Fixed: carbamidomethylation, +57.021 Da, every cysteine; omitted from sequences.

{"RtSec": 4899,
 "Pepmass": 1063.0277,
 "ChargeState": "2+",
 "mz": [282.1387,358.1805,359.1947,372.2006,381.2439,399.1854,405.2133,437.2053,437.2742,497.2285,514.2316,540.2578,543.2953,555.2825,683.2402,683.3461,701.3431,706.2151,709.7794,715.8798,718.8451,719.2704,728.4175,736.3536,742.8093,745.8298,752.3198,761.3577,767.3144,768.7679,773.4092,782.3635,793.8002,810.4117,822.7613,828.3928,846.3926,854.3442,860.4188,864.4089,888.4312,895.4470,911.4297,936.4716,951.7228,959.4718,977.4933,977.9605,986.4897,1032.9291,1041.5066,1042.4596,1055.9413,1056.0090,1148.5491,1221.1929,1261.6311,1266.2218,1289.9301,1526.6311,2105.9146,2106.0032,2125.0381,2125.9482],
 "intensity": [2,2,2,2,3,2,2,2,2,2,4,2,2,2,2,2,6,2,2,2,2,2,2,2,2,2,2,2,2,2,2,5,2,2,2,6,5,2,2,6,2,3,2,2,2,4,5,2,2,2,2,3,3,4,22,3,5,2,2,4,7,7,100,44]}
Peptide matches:
1. YSVSADLQIPDYDLEAGIR (prob. 0.90)
Mods: none; Monoisotopic mass: 2124.0375 Da; Precursor mass error: +1.6 ppm; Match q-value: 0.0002; Observed mass: 2124.041 Da
Fragment ions:
prec+: 2125.0381
y10+: 1148.5491
b8+: 864.4089
b9+: 977.4933
b8-H2O+: 846.3926
y11+: 1261.6311
b9-H2O+: 959.4718
b4+: 437.2053
y8+: 936.4716
b7+: 736.3536
y16++: 888.4312
y7+: 773.4092

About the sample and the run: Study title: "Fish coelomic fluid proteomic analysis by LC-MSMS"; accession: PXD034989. Enzyme: trypsin. Data were collected on timsTOF Pro.